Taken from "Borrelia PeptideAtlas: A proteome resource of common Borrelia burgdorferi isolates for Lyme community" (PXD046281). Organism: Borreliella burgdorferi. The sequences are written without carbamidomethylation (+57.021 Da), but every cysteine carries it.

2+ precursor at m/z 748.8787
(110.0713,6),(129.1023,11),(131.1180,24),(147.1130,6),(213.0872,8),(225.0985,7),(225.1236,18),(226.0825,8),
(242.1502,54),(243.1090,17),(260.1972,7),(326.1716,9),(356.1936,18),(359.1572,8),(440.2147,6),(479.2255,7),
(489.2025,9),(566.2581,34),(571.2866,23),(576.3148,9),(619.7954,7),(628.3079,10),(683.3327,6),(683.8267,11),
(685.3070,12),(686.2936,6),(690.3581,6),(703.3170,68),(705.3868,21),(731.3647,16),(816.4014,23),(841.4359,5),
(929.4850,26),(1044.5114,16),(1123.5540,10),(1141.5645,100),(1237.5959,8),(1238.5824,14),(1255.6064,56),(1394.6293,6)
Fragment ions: no ion series assigned
Best match: unassigned
Measured neutral mass: 1495.743 Da